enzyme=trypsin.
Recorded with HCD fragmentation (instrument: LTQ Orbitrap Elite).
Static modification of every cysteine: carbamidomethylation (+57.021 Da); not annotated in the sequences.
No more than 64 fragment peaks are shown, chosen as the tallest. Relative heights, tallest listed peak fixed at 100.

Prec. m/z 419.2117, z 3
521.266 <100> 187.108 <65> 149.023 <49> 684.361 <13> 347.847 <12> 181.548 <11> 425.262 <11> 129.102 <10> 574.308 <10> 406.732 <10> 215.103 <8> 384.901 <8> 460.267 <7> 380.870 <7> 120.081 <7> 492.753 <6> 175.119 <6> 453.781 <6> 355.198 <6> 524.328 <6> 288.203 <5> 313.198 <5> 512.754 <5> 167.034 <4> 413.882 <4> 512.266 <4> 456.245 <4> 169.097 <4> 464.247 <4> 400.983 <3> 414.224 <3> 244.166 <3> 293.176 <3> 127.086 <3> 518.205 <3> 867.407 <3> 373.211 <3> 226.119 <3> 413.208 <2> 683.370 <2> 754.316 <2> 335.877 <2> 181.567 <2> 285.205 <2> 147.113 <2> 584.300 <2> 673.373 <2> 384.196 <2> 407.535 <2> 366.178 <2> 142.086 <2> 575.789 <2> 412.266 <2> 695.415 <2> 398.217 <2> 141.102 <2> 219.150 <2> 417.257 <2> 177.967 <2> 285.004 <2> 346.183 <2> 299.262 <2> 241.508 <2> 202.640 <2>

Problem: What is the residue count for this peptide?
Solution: A total of 11 residues.

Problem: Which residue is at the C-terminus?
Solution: That is arginine (R).

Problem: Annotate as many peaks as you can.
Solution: y9^2 521.27, a2 187.11, y5 684.36, y9^3 347.85, y3 425.26, y6^2 406.73, b2 215.10, y10^3 380.87, y8^2 492.75, y1 175.12, y4 524.33, y2 288.20, y9-NH3^2 512.75, y9-H2O^2 512.27, y7^2 464.25, parent-H2O^3 413.21, y6-NH3^2 398.22

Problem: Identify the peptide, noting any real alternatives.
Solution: DVGGDKCVHLR
Assignment confidence: very high, 99%